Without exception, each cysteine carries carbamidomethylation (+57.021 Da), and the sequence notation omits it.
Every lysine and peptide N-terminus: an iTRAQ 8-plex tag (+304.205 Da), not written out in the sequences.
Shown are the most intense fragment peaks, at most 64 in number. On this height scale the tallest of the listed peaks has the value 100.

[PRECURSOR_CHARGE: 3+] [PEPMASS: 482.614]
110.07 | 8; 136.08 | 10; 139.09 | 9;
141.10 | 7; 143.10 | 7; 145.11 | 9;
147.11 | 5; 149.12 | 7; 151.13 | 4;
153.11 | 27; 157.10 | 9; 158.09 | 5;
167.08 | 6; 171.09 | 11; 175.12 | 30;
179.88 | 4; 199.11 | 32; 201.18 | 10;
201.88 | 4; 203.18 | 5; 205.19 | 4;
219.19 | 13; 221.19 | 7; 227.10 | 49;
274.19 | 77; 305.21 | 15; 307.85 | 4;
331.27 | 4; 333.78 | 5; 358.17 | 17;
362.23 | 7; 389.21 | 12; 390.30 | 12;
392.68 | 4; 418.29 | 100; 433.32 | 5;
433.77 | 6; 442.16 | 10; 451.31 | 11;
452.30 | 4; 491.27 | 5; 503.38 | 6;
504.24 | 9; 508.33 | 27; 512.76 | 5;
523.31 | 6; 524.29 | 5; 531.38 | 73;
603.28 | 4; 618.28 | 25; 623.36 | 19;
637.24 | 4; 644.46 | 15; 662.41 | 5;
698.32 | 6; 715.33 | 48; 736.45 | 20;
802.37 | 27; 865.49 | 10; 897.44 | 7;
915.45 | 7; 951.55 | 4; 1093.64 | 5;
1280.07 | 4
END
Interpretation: LLLSPNDDVR (0.99)
Mods: only the fixed ones; Theoretical neutral mass: 1444.8192 Da; Share of listed intensity explained: 54%; Bond coverage: 9 of 9; Source protein: Importin subunit alpha (PHATRDRAFT_29174, B7G5I4); Location: 180-189; Taxon: Phaeodactylum tricornutum; Stretches of unproven order: none
Interpreted peaks: 175.12 is y1 +R; 274.19 is y2 +V; 389.21 is y3 +D; 504.24 is y4 +D; 618.28 is y5 +N; 715.33 is y6 +P; 358.17 is y6^2; 802.37 is y7 +S; 915.45 is y8 +L; 418.29 is b1 +L; 531.38 is b2 +L; 644.46 is b3 +L; 158.09 is y1-NH3; 392.68 is y7-H2O^2; 897.44 is y8-H2O; 390.30 is a1; 503.38 is a2; 442.16 is internal PNDD; 305.21 is tag ion

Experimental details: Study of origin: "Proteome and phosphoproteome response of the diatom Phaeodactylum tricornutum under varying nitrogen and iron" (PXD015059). Taxonomy: Phaeodactylum tricornutum. Sample conditions: material: cells. Protease: trypsin. Tandem mass spectra were obtained on LTQ Orbitrap Velos.